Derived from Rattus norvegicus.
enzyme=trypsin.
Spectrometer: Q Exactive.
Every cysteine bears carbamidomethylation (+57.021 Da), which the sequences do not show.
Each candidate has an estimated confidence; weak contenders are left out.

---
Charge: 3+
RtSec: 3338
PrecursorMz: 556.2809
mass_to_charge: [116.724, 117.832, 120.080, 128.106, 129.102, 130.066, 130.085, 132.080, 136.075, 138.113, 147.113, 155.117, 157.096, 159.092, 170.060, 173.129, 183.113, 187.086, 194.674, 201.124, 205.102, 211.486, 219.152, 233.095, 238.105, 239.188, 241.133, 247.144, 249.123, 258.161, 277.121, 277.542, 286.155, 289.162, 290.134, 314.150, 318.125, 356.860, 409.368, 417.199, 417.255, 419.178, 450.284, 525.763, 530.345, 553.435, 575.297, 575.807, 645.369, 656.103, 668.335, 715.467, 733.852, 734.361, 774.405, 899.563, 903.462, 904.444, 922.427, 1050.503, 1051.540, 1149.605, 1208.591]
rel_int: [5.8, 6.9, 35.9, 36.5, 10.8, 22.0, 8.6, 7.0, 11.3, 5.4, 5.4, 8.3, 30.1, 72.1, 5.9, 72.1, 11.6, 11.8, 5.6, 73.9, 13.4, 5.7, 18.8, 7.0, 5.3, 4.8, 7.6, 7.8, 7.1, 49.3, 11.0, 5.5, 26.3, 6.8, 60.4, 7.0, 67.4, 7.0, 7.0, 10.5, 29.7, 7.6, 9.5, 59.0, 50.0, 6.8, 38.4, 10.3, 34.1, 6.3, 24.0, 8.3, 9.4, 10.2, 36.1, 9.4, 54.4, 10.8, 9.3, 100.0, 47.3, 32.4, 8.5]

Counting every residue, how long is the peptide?
Residues: 14.

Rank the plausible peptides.
VTMWVFEEDIGGRK
How sure: 99%

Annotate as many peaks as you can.
147.113: y1, 417.255: y4, 530.345: y5, 645.369: y6, 774.405: y7, 903.462: y8, 1050.503: y9, 525.763: y9^2, 1149.605: y10, 575.297: y10^2, 668.335: y11^2, 733.852: y12^2, 201.124: b2, 129.102: y1-H2O, 130.085: y1-NH3, 183.113: b2-H2O, 314.150: b3-H2O, 173.129: a2, 205.102: internal-TM-CO, 233.095: internal-TM, 247.144: internal-VF, 258.161: internal-WV-CO, 286.155: internal-WV, 290.134: internal-MW-CO, 318.125: internal-MW, 120.080: imm F, 159.092: imm W